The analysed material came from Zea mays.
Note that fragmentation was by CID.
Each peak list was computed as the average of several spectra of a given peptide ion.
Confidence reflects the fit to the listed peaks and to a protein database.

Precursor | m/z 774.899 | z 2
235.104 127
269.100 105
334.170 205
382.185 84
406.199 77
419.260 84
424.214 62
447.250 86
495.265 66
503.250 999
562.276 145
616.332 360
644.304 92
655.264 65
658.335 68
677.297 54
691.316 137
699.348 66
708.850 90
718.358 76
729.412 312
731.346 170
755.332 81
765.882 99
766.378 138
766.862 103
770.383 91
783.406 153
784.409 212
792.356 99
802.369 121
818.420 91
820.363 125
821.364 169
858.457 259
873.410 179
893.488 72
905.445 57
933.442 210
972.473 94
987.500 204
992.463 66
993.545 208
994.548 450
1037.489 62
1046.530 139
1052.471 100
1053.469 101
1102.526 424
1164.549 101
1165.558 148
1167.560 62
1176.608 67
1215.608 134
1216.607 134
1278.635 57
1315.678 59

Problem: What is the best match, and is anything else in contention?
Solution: YAVLDEELLPSSGR (99%)

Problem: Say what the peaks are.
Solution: b2 = 235.10, b3 = 334.17, y4 = 406.20, a4 = 419.26, b4 = 447.25, y5 = 503.25, b5 = 562.28, y6 = 616.33, b6 = 691.32, y7 = 729.41, prec-H2O²⁺ = 765.88, prec-NH3²⁺ = 766.38, a7 = 792.36, b7 = 820.36, y8 = 858.46, a8 = 905.45, b8 = 933.44, y9 = 987.50, b9 = 1046.53, y10 = 1102.53, y11 = 1215.61, y11 M+1 = 1216.61

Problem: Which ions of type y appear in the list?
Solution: y4, y5, y6, y7, y8, y9, y10 and y11.

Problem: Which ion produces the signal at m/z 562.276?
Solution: Ion b5 is the peak at m/z 562.276: the first 5 residues (YAVLD), charge 1+.

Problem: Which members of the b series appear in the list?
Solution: b2, b3, b4, b5, b6, b7, b8 and b9.

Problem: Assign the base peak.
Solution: At m/z 503.250: y5, corresponding to the last 5 residues (PSSGR), charge 1+.